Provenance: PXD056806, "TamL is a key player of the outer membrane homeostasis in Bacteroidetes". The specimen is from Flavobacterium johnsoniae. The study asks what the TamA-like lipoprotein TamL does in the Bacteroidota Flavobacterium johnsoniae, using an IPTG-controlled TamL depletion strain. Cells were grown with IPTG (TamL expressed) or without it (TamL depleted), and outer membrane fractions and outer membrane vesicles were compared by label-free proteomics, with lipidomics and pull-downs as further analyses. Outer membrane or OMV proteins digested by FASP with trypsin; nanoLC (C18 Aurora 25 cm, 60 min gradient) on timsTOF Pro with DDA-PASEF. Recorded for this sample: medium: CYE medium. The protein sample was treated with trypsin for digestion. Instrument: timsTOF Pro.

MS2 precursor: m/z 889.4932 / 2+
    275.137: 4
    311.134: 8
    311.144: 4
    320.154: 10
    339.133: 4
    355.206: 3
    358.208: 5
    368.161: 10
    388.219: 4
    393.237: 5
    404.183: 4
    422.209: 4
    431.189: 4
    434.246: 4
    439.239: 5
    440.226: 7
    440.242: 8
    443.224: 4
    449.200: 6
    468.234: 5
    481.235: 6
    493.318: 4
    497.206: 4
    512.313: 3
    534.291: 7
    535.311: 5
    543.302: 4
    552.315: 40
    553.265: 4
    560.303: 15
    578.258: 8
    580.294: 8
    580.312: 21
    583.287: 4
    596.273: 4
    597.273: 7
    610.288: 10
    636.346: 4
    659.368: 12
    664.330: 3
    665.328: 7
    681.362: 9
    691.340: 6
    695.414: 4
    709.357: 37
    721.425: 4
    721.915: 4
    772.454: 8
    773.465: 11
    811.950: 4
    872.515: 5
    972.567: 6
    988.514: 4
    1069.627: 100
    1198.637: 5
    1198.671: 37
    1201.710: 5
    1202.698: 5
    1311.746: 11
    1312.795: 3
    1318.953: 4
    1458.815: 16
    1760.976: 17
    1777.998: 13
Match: VGYFIEPTVIVTTNPK
P(correct): 99%
Could also be: nothing close
Formula: C84H132N18O24
Bond coverage: 9 of 15
Cleavage: one end was not made by the enzyme
What each peak is:
| m/z | ion |
|---|---|
| 320.154 | b3 |
| 358.208 | y3 |
| 368.161 | internal GYF |
| 535.311 | y10++ |
| 552.315 | a5 |
| 553.265 | internal YFIE |
| 560.303 | y5 |
| 580.312 | b5 |
| 659.368 | y6 |
| 681.362 | a6 |
| 691.340 | b6-H2O |
| 709.357 | b6 |
| 772.454 | y7 |
| 972.567 | y9 |
| 988.514 | b9-H2O |
| 1069.627 | y10 |
| 1198.671 | y11 |
| 1311.746 | y12 |
| 1458.815 | y13 |